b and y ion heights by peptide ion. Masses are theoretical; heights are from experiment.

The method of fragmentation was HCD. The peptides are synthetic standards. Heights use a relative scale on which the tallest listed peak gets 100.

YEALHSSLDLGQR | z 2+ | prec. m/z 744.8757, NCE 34
175.1190 ... 15 (y1)
293.1132 ... 89 (b2)
303.1775 ... 2 (y2)
360.1990 ... 11 (y3)
364.1503 ... 87 (b3)
451.2243 ... 2 (b8^2+)
473.2831 ... 81 (y4)
477.2344 ... 4 (b4)
506.7621 ... 61 (y9^2+)
563.3042 ... 8 (y10^2+)
588.3100 ... 11 (y5)
598.8228 ... 12 (y11^2+)
614.2933 ... 12 (b5)
663.3441 ... 5 (y12^2+)
701.3940 ... 7 (y6)
788.4261 ... 33 (y7)
875.4581 ... 100 (y8)
1012.5170 ... 59 (y9)
1016.4683 ... 6 (b9)
1125.6011 ... 9 (y10)
1196.6382 ... 10 (y11)

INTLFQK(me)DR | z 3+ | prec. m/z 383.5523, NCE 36
175.1190 ... 81 (y1)
216.6319 ... 2 (y3^2+)
228.1343 ... 5 (b2)
280.6612 ... 9 (y4^2+)
290.1459 ... 15 (y2)
329.1819 ... 6 (b3)
354.1954 ... 49 (y5^2+)
410.7374 ... 25 (y6^2+)
432.2565 ... 21 (y3)
461.2613 ... 18 (y7^2+)
518.2827 ... 6 (y8^2+)
560.3151 ... 45 (y4)
707.3835 ... 100 (y5)
820.4676 ... 29 (y6)
921.5153 ... 4 (y7)

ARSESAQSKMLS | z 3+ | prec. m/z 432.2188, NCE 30
106.0499 ... 70 (y1)
219.1339 ... 8 (y2)
228.1455 ... 7 (b2)
266.1297 ... 6 (b5^2+)
301.6483 ... 10 (b6^2+)
315.1775 ... 5 (b3)
350.1744 ... 6 (y3)
365.6776 ... 7 (b7^2+)
444.2201 ... 40 (b4)
473.2411 ... 8 (b9^2+)
478.2694 ... 12 (y4)
531.2521 ... 100 (b5)
538.7613 ... 46 (b10^2+)
565.3014 ... 49 (y5)
595.3033 ... 25 (b11^2+)
602.2892 ... 78 (b6)
693.3600 ... 21 (y6)
730.3478 ... 29 (b7)
764.3971 ... 3 (y7)
817.3799 ... 21 (b8)
945.4749 ... 9 (b9)